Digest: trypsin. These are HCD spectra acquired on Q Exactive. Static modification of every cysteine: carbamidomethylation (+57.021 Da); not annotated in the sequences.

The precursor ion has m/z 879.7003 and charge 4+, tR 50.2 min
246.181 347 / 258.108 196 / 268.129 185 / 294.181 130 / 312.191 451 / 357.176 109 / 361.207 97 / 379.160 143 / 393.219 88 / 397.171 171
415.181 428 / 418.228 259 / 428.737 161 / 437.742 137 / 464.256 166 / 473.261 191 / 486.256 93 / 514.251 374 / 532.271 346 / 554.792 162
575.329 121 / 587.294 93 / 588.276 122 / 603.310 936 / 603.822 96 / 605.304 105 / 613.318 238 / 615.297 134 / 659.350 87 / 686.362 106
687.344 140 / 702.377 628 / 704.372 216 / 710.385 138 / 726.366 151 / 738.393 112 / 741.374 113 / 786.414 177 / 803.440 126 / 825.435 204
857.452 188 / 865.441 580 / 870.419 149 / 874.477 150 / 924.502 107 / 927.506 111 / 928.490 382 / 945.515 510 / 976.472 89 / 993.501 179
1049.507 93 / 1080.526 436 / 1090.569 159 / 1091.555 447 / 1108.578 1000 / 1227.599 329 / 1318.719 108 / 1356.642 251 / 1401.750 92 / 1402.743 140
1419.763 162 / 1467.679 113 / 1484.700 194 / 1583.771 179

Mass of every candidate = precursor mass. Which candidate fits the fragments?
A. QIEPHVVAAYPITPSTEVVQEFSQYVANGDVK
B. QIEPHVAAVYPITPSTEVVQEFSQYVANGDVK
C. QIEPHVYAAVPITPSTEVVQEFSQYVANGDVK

(A)

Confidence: high
Explained peaks: y2+ at 246.181, y3+ at 361.207, y4+ at 418.228, y5+ at 532.271, y6+ at 603.310, y7+ at 702.377, y8+ at 865.441, y9+ at 993.501, y10+ at 1080.526, y11+ at 1227.599, y12+ at 1356.642, y13+ at 1484.700, y14+ at 1583.771, b5+ at 605.304, b6+ at 704.372, b7+ at 803.440, b8+ at 874.477, b8++ at 437.742, b9+ at 945.515, b9++ at 473.261, b10+ at 1108.578, b10++ at 554.792, b12+ at 1318.719, b13+ at 1419.763, b13++ at 710.385, y9-NH3+ at 976.472, y13-NH3+ at 1467.679, b5-H2O+ at 587.294, b5-NH3+ at 588.276, b6-H2O+ at 686.362, b6-NH3+ at 687.344, b7-NH3+ at 786.414, b7-H2O++ at 393.219, b8-NH3+ at 857.452, b8-H2O++ at 428.737, b9-H2O+ at 927.506, b9-NH3+ at 928.490, b9-H2O++ at 464.256, b10-H2O+ at 1090.569, b10-NH3+ at 1091.555, b13-H2O+ at 1401.750, b13-NH3+ at 1402.743, internal-QE at 258.108, internal-PIT-H2O at 294.181, internal-PIT at 312.191, internal-VQE at 357.176, internal-SQY at 379.160, internal-PSTE at 415.181, internal-PSTEV at 514.251, internal-PHVVAA at 575.329, internal-PSTEVV at 613.318